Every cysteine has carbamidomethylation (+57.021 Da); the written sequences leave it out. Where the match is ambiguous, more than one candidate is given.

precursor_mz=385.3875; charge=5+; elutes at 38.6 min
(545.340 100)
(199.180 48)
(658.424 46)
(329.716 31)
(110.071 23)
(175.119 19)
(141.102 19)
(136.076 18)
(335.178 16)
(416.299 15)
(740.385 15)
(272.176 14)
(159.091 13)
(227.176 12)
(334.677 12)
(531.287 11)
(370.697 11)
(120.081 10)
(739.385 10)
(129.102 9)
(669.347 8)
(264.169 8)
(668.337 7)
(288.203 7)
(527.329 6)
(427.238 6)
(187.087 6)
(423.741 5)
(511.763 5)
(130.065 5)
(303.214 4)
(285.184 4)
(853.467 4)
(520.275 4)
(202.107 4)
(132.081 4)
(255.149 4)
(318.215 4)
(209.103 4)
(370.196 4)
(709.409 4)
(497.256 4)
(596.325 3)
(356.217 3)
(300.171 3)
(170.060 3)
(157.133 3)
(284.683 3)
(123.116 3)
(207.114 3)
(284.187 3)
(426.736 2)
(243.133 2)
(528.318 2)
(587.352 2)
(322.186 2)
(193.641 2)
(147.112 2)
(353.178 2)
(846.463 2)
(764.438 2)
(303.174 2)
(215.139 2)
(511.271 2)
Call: DSHAGLYM(ox)WHLVGHQR, probability 90%
PTMs: oxidation on M8 | Precursor error: +0.3 ppm | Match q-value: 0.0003 | From protein: Secreted and transmembrane protein 1 (SECTM1, Q8WVN6) | Protein's organism: Homo sapiens
What each peak is:
110.071,H immonium
136.076,Y immonium
159.091,W immonium
175.119,y1
303.174,y2
423.741,y7^2
497.256,y4
596.325,y5
709.409,y6
846.463,y7

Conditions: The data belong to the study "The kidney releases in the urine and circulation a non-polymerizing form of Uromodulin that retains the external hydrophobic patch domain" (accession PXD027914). organism=Homo sapiens. The peptides come from proteins digested with trypsin. How were the ions fragmented? By HCD.